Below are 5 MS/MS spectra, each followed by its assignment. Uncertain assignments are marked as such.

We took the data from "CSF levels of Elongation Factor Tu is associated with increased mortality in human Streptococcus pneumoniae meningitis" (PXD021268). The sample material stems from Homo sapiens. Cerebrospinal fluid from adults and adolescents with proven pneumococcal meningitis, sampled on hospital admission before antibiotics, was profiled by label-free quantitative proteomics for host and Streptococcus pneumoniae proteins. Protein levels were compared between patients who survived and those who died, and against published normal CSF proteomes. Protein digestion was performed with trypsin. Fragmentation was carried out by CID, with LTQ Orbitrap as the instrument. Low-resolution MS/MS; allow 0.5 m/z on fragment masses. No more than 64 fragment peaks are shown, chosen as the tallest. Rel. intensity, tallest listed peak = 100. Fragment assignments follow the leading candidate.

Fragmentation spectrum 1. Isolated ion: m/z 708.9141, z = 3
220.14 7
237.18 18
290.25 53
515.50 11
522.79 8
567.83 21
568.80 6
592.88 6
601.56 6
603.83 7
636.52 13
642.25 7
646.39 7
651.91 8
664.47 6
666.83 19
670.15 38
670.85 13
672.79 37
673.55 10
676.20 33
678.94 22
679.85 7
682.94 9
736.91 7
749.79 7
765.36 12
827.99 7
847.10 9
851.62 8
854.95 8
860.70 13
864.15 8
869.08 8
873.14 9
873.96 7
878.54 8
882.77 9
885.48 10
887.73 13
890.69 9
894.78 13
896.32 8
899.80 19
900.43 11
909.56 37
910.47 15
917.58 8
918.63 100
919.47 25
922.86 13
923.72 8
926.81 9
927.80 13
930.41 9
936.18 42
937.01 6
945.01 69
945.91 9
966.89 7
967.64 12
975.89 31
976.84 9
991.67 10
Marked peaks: nothing assigned
Interpretation: no peptide assigned

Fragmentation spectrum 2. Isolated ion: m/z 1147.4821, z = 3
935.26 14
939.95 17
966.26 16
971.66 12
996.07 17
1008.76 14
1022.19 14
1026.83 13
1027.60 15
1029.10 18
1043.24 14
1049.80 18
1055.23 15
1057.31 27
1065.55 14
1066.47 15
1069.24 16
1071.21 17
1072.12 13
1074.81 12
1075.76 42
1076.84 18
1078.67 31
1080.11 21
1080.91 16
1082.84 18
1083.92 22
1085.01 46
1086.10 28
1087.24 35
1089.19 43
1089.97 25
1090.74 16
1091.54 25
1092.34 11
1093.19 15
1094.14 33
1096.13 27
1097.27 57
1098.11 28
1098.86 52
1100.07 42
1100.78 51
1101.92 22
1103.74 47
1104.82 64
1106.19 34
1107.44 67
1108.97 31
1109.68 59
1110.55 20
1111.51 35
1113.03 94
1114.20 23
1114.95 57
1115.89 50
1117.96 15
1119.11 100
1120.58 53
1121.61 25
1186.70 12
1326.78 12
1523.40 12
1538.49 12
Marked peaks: nothing assigned
Interpretation: no peptide assigned

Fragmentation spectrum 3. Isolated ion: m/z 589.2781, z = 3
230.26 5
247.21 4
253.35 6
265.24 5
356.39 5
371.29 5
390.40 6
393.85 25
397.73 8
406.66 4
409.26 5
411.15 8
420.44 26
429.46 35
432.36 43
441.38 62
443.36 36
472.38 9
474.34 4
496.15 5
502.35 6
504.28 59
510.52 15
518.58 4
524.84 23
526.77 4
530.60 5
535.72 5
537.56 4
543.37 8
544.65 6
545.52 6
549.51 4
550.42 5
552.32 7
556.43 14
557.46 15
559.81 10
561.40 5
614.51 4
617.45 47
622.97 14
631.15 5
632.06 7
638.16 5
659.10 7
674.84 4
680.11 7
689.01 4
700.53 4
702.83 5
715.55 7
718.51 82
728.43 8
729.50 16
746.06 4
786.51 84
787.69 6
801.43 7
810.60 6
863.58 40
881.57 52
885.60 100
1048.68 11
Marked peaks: y3 (390.40), b7²⁺ (393.85), y7-H2O²⁺ (432.36), y7²⁺ (441.38), b8²⁺ (443.36), y4 (504.28), y9-H2O²⁺ (510.52), b9²⁺ (524.84), b4 (557.46), b5 (614.51), y5 (617.45), b11-H2O²⁺ (622.97), b11²⁺ (632.06), b12²⁺ (689.01), y6-H2O (700.53), y6 (718.51), b6 (729.50), b13²⁺ (746.06), b7 (786.51), b7 13C (787.69), b14²⁺ (810.60), y7 (881.57), b8 (885.60), b9 (1048.68)
Interpretation: (cam)-LRTEGDGVYTLNNEK [about even, 55%] / LRTE(cam)GDGVYTLNNEK [less likely, 25%] / LRTEGD(cam)GVYTLNNEK [less likely, 10%]
The peaks do not settle the modification site.

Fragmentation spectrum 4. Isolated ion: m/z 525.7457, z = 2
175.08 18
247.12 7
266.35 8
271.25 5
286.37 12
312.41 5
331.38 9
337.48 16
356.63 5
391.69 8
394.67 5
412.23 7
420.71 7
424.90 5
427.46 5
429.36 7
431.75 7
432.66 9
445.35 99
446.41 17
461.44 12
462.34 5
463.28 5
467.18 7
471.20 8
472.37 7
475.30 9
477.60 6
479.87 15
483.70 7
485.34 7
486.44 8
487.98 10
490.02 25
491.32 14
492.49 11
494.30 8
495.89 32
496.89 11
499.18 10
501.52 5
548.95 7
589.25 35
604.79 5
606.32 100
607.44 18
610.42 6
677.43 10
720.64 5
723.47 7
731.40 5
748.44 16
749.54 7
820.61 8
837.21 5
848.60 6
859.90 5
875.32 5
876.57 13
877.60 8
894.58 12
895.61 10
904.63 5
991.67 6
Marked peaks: y1 (175.08), y4 (445.35), y4 13C (446.41), b4 (491.32), b5-NH3 (589.25), b5 (606.32), b5 13C (607.44), b6 (677.43), y6 (723.47), b7-NH3 (731.40), b7 (748.44), b7 13C (749.54), b8 (876.57), b8 13C (877.60), y8 (894.58)
Interpretation: RGNYDAAQR [almost certain, 99%]

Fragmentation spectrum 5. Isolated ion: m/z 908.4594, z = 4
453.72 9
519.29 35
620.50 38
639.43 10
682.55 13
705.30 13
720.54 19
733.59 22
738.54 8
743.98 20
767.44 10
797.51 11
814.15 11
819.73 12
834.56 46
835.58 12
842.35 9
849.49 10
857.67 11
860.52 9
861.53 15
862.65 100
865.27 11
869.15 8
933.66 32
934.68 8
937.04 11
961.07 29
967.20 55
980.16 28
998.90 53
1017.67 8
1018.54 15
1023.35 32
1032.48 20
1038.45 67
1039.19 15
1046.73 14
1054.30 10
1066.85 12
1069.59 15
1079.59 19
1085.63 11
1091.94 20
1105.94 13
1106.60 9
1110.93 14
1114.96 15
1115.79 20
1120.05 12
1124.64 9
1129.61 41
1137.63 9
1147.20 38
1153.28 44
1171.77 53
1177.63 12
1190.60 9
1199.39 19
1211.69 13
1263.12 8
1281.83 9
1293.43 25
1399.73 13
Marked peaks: y4 (519.29), y5 (620.50), b12²⁺ (705.30), b6 (720.54), y6 (733.59), y7 (834.56), y7 13C (835.58), b23³⁺ (862.65), y8 (933.66), y8 13C (934.68), a9 or y27-H2O³⁺ (1017.67), b18²⁺ (1023.35), b28³⁺ (1038.45), y9 (1046.73), b19²⁺ (1079.59), b30³⁺ (1129.61), b31³⁺ (1153.28), b21²⁺ (1171.77), b23²⁺ (1293.43)
Interpretation: (cam)-SGNTFRPEVHLLPPPSEELALNELVTLTC(cam)LAR [less likely, 20%] / SGNTFRPEVHLLPPPSE(cam)ELALNELVTLTC(cam)LAR [less likely, 15%] / SGNTFRPEVHLLPPPSEE(cam)LALNELVTLTC(cam)LAR [less likely, 15%] / SGNTFRPEVH(cam)LLPPPSEELALNELVTLTC(cam)LAR [less likely, 15%]
The peaks do not settle the modification site.